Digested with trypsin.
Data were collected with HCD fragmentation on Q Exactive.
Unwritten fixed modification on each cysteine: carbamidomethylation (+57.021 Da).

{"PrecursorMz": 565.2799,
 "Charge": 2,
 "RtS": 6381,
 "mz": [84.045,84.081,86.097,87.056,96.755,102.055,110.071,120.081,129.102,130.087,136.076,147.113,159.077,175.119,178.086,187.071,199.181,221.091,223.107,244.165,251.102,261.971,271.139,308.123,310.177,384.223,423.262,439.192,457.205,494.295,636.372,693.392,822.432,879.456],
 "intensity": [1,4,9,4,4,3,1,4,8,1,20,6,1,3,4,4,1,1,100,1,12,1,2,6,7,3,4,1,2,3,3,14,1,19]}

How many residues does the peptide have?
Its length is 11 residues.

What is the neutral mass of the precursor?
Multiplying (m/z − 1.00728) by 2 gives a neutral mass of 1128.545 Da.

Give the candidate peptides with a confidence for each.
SYGEGAAALYK
Match confidence: very strong, 99%

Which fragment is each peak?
{"imm. E-H2O": 84.045, "imm. K-NH3": 84.081, "imm. L/I": 86.097, "imm. E": 102.055, "y1-H2O": 129.102, "y1-NH3": 130.087, "imm. Y": 136.076, "y1": 147.113, "int. GE-CO": 159.077, "int. GE": 187.071, "int. YG": 221.091, "a2": 223.107, "b2": 251.102, "int. GAAA": 271.139, "b3": 308.123, "y2": 310.177, "y3": 423.262, "y4": 494.295, "y6": 636.372, "y7": 693.392, "y8": 822.432, "y9": 879.456}

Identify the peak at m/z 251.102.
m/z 251.102 represents b2, namely the first 2 residues (SY), charge 1+.